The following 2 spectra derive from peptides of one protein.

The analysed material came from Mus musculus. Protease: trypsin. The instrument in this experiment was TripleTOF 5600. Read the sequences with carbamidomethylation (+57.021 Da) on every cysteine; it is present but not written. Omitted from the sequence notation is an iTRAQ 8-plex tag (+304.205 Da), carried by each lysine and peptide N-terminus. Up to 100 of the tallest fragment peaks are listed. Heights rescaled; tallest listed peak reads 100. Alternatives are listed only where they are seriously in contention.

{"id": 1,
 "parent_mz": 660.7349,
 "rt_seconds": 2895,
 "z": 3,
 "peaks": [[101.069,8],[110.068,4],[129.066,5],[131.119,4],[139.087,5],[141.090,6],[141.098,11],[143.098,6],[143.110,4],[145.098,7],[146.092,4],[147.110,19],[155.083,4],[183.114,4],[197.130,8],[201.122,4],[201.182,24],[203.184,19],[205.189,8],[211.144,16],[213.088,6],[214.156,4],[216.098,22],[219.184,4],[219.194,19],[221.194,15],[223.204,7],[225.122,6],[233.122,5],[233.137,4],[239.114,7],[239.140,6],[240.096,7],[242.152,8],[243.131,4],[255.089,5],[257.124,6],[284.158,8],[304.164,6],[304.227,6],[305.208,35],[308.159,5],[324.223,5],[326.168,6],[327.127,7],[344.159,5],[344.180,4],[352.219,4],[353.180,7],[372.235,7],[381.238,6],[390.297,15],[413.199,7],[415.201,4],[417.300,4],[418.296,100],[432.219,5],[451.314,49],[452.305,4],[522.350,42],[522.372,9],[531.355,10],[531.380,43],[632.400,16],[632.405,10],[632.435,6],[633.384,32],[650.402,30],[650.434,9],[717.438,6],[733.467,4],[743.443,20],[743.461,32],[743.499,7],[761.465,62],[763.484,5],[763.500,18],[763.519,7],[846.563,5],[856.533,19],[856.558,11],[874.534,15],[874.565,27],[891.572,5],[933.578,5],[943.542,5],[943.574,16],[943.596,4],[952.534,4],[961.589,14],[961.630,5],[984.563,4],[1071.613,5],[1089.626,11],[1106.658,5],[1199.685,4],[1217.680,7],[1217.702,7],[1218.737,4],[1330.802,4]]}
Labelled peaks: 418.296 (b1) | 761.465 (b4) | 451.314 (y1) | 531.380 (b2) | 522.350 (y2) | 743.461 (b4-H2O) | 633.384 (y3-NH3) | 650.402 (y3) | 874.565 (b5) | 216.098 (int SQ) | 856.533 (b5-H2O) | 763.500 (y4) | 632.400 (y3-H2O) | 943.574 (b6-H2O) | 874.534 (y5-NH3) | 390.297 (a1) | 961.589 (b6) | 1089.626 (b7) | 101.069 (imm Q) | 1217.702 (b8) | 632.435 (a3) | 257.124 (int QQ) | 225.122 (int IE-H2O) | 344.159 (int SQQ) | 846.563 (a5) | 891.572 (y5) | 1106.658 (y7) | 344.180 (int IET) | 201.122 (int LS) | 243.131 (int IE) | 1330.802 (b9) | 1199.685 (b8-H2O) | 183.114 (int LS-H2O)
Assignment: IIETLSQQLQAK - secure, 99%

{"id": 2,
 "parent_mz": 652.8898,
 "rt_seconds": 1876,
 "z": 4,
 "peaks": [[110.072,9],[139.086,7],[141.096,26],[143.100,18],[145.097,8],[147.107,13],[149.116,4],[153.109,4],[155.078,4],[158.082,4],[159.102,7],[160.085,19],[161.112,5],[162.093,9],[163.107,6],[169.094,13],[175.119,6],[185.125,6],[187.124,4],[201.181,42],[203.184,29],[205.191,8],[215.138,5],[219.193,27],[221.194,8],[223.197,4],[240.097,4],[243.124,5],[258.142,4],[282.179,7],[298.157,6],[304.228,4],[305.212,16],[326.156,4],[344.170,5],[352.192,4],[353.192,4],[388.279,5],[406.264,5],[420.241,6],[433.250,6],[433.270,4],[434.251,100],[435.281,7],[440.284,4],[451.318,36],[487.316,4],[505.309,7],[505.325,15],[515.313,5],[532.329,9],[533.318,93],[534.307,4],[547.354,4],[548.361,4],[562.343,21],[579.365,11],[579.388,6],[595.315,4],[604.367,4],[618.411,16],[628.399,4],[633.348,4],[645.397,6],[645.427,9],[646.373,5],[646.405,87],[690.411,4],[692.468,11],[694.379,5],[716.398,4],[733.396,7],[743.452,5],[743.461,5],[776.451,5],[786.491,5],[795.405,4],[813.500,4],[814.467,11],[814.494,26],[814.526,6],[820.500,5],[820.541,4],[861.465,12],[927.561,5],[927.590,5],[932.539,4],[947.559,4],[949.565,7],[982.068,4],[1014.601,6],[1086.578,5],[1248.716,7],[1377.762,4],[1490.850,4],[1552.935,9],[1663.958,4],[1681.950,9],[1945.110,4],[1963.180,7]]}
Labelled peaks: 434.251 (b1) | 533.318 (b2) | 646.405 (b3) | 451.318 (y1) | 814.494 (b5) | 562.343 (y2-NH3) | 618.411 (a3) | 305.212 (whole tag) | 505.325 (a2) | 692.468 (y3) | 1552.935 (y8) | 1681.950 (y9) | 949.565 (y5) | 1963.180 (y12) | 282.179 (int LPA) | 579.388 (y2) | 406.264 (a1) | 743.461 (b4) | 927.590 (b6) | 515.313 (b2-H2O) | 604.367 (int GNK) | 982.068 (y12²⁺) | 628.399 (b3-H2O) | 932.539 (y5-NH3) | 1663.958 (y9-H2O) | 690.411 (int KEQ) | 547.354 (int NK) | 1945.110 (y12-H2O)
Assignment: EVLPALEGNKEQIQK - secure, 99%

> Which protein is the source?
Prefoldin subunit 2 (Pfdn2, O70591).

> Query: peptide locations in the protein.
EVLPALEGNKEQIQK (85-99), IIETLSQQLQAK (100-111).

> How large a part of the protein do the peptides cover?
18% coverage, from 27 of 154 residues.